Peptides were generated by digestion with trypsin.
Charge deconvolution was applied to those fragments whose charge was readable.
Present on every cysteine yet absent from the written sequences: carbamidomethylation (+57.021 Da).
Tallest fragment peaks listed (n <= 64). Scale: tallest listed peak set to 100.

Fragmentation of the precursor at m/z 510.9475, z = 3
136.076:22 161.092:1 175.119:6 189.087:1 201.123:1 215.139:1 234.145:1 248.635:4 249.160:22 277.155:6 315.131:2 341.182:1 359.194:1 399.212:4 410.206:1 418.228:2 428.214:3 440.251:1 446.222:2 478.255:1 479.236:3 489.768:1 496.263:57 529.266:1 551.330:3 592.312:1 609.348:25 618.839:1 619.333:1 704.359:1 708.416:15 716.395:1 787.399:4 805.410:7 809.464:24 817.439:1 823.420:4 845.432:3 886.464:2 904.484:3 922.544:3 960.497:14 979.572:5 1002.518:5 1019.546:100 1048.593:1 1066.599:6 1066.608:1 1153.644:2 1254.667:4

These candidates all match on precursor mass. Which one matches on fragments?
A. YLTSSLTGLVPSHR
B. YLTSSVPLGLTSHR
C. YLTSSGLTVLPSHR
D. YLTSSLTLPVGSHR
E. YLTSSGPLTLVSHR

It's C: YLTSSGLTVLPSHR. Matched b and y ion counts: 11 for A, 7 for B, 13 for C, 7 for D and 8 for E.

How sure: 0.99
Fragment matches: y1 +R 175.119 | y3 +SH 399.212 | y4 +P 496.263 | y4^2+ 248.635 | y5 +L 609.348 | y6 +V 708.416 | y7 +T 809.464 | y8 +L 922.544 | y9 +G 979.572 | y10 +S 1066.599 | y11 +S 1153.644 | b2 +YL 277.155 | b8 823.420 | y4-H2O 478.255 | y4-NH3 479.236 | y10-H2O 1048.593 | y12-H2O^2+ 618.839 | y12-NH3^2+ 619.333 | b7-H2O 704.359 | b8-H2O 805.410 | b9-H2O 904.484 | a2 249.160 | internal-TS-CO 161.092 | internal-TS 189.087 | internal-TV 201.123 | internal-LT 215.139 | internal-SGLT 359.194 | immonium Y 136.076